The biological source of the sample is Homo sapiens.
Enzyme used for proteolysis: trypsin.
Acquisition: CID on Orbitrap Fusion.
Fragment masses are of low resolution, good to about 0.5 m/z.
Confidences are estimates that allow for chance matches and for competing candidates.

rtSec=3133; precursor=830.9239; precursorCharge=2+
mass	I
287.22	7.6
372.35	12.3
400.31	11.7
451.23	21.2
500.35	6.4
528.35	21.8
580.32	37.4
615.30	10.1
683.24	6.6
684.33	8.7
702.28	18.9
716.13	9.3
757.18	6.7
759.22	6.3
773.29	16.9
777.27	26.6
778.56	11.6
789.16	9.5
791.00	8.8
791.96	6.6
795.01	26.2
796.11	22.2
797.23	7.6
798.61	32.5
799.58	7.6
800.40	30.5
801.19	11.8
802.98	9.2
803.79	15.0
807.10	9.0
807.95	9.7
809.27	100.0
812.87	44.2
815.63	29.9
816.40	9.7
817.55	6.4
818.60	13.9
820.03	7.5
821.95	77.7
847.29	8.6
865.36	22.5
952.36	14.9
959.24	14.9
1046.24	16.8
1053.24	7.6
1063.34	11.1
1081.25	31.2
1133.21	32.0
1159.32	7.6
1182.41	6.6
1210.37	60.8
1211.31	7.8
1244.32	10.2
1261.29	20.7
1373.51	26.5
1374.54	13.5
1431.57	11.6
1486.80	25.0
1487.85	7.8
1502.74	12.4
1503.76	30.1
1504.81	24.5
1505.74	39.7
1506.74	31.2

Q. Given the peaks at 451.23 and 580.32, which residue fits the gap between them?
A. Measured gap 129.09 versus residue mass 129.04: a match to glutamate (E).

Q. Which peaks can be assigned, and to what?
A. 451.23 y3 +YLR; 580.32 y4 +E; 959.24 y7 +YSE; 1046.24 y8 +S; 1133.21 y9 +S; 1261.29 y10 +Q; 287.22 b1 +[TMT6plex]-G; 400.31 b2 +L; 528.35 b3 +Q; 615.30 b4 +S; 702.28 b5 +S; 865.36 b6 +Y; 952.36 b7 +S; 1081.25 b8 +E; 1210.37 b9 +E; 1373.51 b10 +Y; 1486.80 b11 +L; 684.33 b5-18; 847.29 b6-18; 1063.34 b8-18; 372.35 a2; 500.35 a3; 1182.41 a9; 821.95 precursor-18^2; 1211.31 b9 iso1; 1487.85 b11 iso1

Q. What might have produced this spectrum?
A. [TMT6plex]-GLQSSYSEEYLR 0.99

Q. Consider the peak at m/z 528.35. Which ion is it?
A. Ion b3 is the peak at m/z 528.35: the first 3 residues (GLQ), charge 1+.

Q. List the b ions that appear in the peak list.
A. b1, b2, b3, b4, b5, b6, b7, b8, b9, b10 and b11.